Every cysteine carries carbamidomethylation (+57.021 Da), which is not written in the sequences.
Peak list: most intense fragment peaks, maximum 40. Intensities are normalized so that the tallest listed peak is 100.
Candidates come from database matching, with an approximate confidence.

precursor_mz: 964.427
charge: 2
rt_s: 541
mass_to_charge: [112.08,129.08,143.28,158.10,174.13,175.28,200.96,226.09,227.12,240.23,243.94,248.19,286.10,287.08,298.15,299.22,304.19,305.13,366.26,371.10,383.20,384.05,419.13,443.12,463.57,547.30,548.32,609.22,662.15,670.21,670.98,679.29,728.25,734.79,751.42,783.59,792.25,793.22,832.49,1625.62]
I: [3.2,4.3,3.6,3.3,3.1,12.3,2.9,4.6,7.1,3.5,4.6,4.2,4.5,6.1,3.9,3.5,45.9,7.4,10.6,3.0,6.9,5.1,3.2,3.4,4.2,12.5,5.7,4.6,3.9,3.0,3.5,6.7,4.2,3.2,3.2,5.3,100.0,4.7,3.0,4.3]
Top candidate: (+42.01)-MGDPERPEAAGLDQDER (very strong)
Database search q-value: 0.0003; Order not fixed by the main ion series: G2-D3, E5-R6, P7-A10, G11-L12
Fragment assignments: {"158.10": "y1-NH3", "174.13": "b1", "175.28": "y1", "286.10": "y2-H2O", "287.08": "y2-NH3", "304.19": "y2", "419.13": "y3", "443.12": "b4", "547.30": "y4", "548.32": "y4 isotope", "662.15": "y5", "728.25": "b6", "792.25": "y14++", "832.49": "y7"}

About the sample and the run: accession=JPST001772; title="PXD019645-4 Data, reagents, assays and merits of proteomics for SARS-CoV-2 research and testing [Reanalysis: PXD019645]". Peptides were produced with trypsin as the protease. Instrument: Orbitrap Fusion Lumos. Fragment tolerance: 0.5 m/z.